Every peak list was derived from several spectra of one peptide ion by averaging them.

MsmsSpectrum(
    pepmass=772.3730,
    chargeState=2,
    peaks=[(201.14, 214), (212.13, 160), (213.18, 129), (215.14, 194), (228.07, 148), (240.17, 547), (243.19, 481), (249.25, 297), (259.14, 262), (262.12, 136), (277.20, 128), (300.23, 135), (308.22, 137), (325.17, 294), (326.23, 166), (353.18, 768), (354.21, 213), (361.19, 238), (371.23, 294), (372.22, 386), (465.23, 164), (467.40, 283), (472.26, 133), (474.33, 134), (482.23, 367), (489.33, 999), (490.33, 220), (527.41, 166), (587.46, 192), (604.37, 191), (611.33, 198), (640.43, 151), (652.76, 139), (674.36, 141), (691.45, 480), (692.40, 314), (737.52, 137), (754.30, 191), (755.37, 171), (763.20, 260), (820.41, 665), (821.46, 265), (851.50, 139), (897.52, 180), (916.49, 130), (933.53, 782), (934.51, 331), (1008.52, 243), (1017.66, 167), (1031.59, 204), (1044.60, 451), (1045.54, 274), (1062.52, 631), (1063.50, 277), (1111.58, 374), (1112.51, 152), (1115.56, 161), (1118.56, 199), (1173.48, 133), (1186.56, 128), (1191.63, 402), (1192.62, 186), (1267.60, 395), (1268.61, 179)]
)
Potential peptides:
1. Q(-17.03)QLEELESDWRK (confident)
Mods: cyclisation to pyroglutamate on Q1 | Molecular formula: C67H102N18O24 | Theoretical neutral mass: 1542.7314 Da | Cleavages seen: 8 of 11 | Protein match: Regulatory ATPase RavA (ravA, P31473) | Residues: 448-459 | Species: Escherichia coli | Residues the ladder does not order: Q1-Q2, W10-K12
Ion assignments: 212.13 -> a2; 240.17 -> b2; 325.17 -> a3; 353.18 -> b3; 354.21 -> b3+i; 465.23 -> b4-NH3; 467.40 -> y7^2; 472.26 -> y3-NH3; 482.23 -> b4; 489.33 -> y3; 490.33 -> y3+i; 604.37 -> y4; 611.33 -> b5; 674.36 -> y5-NH3; 691.45 -> y5; 820.41 -> y6; 821.46 -> y6+i; 916.49 -> y7-NH3; 933.53 -> y7; 934.51 -> y7+i; 1062.52 -> y8; 1063.50 -> y8+i; 1191.63 -> y9; 1192.62 -> y9+i

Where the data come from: Sample organism: Escherichia coli. The experiment used HCD for fragmentation. Fragment tolerance: 0.5 m/z.